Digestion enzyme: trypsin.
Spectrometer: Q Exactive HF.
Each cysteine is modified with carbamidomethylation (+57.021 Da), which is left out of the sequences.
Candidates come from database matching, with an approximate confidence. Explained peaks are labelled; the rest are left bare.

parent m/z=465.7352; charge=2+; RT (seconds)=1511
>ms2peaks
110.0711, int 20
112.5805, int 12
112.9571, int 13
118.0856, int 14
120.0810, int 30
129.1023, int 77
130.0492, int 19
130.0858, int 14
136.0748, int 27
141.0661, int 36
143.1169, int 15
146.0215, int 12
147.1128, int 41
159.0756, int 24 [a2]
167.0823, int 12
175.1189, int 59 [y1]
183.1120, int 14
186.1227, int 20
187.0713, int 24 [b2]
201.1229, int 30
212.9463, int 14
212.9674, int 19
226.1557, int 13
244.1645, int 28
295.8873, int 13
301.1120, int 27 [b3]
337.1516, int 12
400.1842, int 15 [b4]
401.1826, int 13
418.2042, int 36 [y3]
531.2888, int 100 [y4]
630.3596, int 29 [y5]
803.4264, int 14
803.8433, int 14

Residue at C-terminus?
Arginine, i.e. R.

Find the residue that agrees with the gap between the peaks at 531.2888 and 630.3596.
Spacing 99.0708 -> valine (V), residue mass 99.0684.

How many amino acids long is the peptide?
8 residues in total.

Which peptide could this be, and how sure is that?
ADNVLQDR (prob. 99%)

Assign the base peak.
At m/z 531.2888: y4, corresponding to the last 4 residues (LQDR), charge 1+.

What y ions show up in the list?
y1, y3, y4 and y5.